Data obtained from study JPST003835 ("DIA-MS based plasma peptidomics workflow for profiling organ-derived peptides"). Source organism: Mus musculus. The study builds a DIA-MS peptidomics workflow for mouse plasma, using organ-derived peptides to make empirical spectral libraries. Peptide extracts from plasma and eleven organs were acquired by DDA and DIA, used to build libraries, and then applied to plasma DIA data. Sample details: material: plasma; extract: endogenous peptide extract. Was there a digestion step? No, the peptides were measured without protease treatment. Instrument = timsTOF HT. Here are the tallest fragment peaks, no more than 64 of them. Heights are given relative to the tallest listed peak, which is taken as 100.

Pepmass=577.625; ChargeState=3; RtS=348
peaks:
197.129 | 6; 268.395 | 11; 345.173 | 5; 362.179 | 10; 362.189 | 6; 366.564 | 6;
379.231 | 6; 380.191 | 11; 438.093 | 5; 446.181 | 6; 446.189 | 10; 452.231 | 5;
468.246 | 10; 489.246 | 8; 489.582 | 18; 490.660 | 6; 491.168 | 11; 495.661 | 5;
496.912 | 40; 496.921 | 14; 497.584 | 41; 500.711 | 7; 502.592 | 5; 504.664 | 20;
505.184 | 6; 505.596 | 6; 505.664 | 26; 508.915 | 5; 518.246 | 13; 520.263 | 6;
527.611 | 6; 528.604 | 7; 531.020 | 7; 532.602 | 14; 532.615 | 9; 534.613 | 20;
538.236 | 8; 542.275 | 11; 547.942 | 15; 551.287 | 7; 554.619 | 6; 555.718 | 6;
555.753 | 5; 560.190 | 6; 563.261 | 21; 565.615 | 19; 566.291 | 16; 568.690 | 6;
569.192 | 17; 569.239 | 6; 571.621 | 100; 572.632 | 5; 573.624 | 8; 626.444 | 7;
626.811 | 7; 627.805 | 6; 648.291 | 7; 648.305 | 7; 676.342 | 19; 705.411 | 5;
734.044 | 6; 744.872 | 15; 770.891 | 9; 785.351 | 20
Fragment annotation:
  571.621 prec-H2O(3+)
  785.351 y_7
  534.613 y_15(3+)
  676.342 y_13(2+)
  744.872 y_14(2+)
  380.191 b_3
  362.179 b_3-H2O
  770.891 b_14(2+)
  538.236 int. HRED
  648.291 y_6
  626.811 y_12(2+)
Hits: {"ELHVKPGGQHREDGTA": "90%"}
PTMs: none
Chemical formula: C72H115N25O25
Calculated mass: 1729.8496 Da
Matched intensity: 29%
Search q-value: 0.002
Neutral mass: 1729.853 Da
Residues whose order the peaks leave open: K5-Q9, R11-G14, T15-A16